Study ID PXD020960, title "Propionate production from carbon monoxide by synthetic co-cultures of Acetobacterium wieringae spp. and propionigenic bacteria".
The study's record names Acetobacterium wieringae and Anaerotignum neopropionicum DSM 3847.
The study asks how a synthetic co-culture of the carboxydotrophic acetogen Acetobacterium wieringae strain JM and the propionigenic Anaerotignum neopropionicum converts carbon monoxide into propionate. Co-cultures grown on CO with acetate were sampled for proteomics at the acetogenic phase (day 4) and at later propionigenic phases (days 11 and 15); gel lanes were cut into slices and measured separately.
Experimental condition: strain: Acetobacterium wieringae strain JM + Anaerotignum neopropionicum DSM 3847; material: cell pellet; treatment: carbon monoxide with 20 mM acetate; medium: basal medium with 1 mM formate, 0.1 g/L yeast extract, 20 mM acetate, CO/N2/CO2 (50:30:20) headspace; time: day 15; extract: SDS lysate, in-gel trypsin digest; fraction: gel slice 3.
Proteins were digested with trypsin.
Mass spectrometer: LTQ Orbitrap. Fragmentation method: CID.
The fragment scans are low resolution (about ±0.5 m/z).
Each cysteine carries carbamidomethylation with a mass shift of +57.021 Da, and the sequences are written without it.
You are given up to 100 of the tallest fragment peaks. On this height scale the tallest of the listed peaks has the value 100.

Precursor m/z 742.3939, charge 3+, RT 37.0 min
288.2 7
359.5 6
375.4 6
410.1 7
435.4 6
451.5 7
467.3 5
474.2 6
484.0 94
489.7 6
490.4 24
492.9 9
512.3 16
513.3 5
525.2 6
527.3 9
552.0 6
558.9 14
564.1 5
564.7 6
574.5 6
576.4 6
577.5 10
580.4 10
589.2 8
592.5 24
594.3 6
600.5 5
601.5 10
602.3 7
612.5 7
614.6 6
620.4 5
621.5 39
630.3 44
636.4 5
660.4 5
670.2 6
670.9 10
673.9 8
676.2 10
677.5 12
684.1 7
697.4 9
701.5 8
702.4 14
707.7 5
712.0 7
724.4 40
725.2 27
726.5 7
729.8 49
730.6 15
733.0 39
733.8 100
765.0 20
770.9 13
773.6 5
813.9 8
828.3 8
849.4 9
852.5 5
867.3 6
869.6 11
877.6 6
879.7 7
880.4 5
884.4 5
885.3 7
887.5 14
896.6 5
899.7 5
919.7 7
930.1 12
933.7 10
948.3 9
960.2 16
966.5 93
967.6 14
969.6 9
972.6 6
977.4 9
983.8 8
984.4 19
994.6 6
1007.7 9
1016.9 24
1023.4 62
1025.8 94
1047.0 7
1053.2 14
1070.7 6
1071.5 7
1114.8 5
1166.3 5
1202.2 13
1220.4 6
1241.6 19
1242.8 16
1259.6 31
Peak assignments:
y2 288.2
b4-H2O 410.1
y9++ 484.0
y10++ 512.3
b11-H2O++ 527.3
y12++ 621.5
b13++ 630.3
y13++ 670.9
y15++ 770.9
y8 869.6
b18++ 884.4
b9 885.3
y9 966.5
y9 isotope 967.6
b20++ 969.6
b10 or y20++ 984.4
y10 1023.4
b21++ 1025.8
b11 1071.5
y12 1241.6
y12 isotope 1242.8
b13 1259.6
Peptide: EQLGGTVTVVSMGPPQADVALR (90%)
Formula: C95H161N27O32S | Share of listed intensity explained: 41% | Backbone bonds with an ion: 10 of 21 | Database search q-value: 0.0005 | Protein match: Electron transfer flavoprotein small subunit (acrB_2, A0A136WBL4) | Residues: 50-71 | Species: Anaerotignum neopropionicum | Residues the ladder does not order: E1-V7, T8-V9, P15-D18, V19-A20